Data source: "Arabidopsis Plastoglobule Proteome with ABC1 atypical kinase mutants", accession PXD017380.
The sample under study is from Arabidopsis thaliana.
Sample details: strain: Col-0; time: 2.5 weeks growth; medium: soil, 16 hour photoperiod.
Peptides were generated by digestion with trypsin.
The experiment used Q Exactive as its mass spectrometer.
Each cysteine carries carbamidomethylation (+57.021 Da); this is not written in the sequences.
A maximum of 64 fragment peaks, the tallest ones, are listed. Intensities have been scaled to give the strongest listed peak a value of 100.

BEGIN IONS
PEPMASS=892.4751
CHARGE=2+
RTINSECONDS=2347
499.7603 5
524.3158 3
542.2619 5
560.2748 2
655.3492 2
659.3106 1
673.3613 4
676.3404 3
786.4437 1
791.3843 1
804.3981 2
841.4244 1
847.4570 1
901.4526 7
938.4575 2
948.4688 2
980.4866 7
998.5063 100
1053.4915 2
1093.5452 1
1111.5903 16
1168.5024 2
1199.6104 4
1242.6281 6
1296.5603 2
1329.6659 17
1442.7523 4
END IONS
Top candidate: EVLLSMLPPGAPEQFR 0.99
Formula: C81H130N20O23S
Calculated monoisotopic mass: 1782.9338 Da
Neutral mass: 1782.936 Da
Residues whose order the peaks leave open: E1-L3, G10-A11, P12-R16
Fragment matches:
m/z 499.7603: y(9)^2
m/z 524.3158: b(5)-H2O
m/z 655.3492: b(6)-H2O
m/z 659.3106: y(5)-NH3
m/z 673.3613: b(6)
m/z 676.3404: y(5)
m/z 786.4437: b(7)
m/z 804.3981: y(7)
m/z 901.4526: y(8)
m/z 980.4866: y(9)-H2O
m/z 998.5063: y(9)
m/z 1111.5903: y(10)
m/z 1242.6281: y(11)
m/z 1329.6659: y(12)
m/z 1442.7523: y(13)